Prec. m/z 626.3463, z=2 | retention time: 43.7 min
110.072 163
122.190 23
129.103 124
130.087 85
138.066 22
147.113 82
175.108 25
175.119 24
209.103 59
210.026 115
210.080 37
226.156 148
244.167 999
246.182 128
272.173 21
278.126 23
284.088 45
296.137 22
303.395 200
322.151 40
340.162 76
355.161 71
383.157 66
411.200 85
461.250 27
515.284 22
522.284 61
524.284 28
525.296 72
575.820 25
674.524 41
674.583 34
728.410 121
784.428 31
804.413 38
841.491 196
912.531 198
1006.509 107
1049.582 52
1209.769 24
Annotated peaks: y1 +K at 147.113; y2 +V at 246.182; y5 +PGD at 515.284; y7 +GR at 728.410; y8 +L at 841.491; y9 +A at 912.531; y10 +H at 1049.582; y10++ at 525.296; y11++ +T at 575.820; b3 +TTH at 340.162; b4 +A at 411.200; b5 +L at 524.284; b10 at 1006.509; y1-H2O at 129.103; y1-NH3 at 130.087; b3-H2O at 322.151; a2 at 175.108; internal HA at 209.103; immonium H at 110.072
Best match: TTHALGRPGDVK [almost certain, 99%]
Mods: none; Precursor error: +3.9 ppm; Bonds covered: 8 of 11; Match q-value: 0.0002; Measured neutral mass: 1250.678 Da

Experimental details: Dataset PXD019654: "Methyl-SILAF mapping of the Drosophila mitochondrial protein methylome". Species: Drosophila melanogaster. Digestion of the proteins employed trypsin. The fragmentation method was HCD.